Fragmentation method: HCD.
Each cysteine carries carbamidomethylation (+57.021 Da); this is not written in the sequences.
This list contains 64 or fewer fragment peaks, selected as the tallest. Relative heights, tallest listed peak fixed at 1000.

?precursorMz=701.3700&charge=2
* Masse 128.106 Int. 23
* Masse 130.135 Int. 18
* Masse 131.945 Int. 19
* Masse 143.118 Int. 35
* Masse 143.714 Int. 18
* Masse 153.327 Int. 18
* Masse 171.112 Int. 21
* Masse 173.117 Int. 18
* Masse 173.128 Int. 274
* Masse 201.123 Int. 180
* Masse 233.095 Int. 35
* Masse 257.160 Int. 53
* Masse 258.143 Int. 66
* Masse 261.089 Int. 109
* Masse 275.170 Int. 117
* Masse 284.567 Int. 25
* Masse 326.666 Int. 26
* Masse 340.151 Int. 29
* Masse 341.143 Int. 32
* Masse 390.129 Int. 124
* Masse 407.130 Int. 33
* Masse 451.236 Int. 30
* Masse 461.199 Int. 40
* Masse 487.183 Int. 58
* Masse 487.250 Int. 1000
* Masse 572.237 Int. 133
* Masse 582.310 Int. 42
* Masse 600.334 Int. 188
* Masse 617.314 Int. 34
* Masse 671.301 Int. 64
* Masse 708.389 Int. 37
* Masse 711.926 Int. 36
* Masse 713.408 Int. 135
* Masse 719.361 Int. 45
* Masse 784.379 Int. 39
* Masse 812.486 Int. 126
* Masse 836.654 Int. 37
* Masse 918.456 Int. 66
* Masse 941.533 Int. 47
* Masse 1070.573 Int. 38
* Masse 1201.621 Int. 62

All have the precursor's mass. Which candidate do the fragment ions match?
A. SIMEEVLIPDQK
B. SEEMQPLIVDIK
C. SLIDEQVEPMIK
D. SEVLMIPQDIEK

The answer is A. Matched b and y ions stand at 10 for A, 0 for B, 3 for C and 1 for D.

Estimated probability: 99%
Labelled peaks: y2 275.170, y4 487.250, y5 600.334, y6 713.408, y7 812.486, y8 941.533, y9 1070.573, y10 1201.621, b2 201.123, b4 461.199, y2-H2O 257.160, y2-NH3 258.143, b5-H2O 572.237, b6-H2O 671.301, b7-H2O 784.379, a2 173.128, internal ME-CO 233.095, internal ME 261.089, internal PDQ 341.143, internal MEE 390.129